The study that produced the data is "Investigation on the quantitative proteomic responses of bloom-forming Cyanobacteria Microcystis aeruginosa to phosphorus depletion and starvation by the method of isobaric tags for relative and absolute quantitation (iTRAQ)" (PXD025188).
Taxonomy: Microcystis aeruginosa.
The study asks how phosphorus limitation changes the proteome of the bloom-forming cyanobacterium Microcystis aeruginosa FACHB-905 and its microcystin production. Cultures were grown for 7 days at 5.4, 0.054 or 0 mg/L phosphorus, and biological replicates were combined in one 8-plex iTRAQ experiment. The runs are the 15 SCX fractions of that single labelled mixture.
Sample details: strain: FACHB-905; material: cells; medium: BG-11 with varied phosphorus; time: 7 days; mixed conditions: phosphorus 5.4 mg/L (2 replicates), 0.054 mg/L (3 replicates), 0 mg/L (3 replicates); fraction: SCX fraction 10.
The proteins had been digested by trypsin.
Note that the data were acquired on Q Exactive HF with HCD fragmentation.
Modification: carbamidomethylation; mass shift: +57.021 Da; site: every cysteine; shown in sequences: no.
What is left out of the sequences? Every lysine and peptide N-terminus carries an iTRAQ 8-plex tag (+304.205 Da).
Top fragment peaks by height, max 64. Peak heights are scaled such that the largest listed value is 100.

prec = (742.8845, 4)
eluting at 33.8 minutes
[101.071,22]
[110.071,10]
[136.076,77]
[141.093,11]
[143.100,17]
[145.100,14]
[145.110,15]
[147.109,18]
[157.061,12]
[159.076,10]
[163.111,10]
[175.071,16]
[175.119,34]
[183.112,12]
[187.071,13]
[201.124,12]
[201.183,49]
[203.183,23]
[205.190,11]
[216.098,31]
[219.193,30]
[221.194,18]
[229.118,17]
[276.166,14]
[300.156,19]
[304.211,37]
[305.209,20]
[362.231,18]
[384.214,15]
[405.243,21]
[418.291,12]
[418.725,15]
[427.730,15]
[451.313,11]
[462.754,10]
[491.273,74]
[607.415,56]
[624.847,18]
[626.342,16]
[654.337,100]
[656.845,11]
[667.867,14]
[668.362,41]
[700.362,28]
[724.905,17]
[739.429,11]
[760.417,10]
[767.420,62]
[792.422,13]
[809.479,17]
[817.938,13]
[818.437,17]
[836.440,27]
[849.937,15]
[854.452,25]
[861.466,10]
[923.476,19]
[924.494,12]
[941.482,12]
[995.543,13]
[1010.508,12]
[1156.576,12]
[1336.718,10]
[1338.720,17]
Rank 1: GEYLSSSQLDALSAM(+15.99)VADSN(+0.98)KR isolated at M+1 (prob. 90%)
Mods: oxidation on M15 and deamidation on N20; Monoisotopic mass: 2966.5116 Da; Intensity explained: 73%; Bond coverage: 16 of 21; Source protein: Phycocyanin beta subunit (cpcB1, B0JHB5); Position in protein: 16-37; Neutral mass: 2967.509 Da (M+1 peak); Order not shown by the fragments: S7-Q8, A11-L12, A14-V16, S19-N20
Assignments:
101.071,immonium Q
136.076,immonium Y
157.061,internal SS-18
159.076,internal SA
175.071,internal SS
175.119,y1
183.112,internal LS-18
187.071,internal DA
201.124,internal LS
216.098,internal SQ
229.118,internal LD
300.156,internal LDA
304.211,y2^2
305.209,intact tag
362.231,b1
405.243,y4^2
462.754,y5^2
491.273,b2
607.415,y2
624.847,y9-64^2
626.342,a3
654.337,b3
656.845,y9^2
668.362,y10-64^2
700.362,y10^2
739.429,a4
760.417,y12-64^2
767.420,b4
792.422,y12^2
809.479,y4
817.938,y13-64^2
818.437,y13-64^2+i
836.440,b5-18
849.937,y13^2
854.452,b5
923.476,b6-18
924.494,y5
941.482,b6
995.543,y6
1010.508,b7-18
1156.576,b8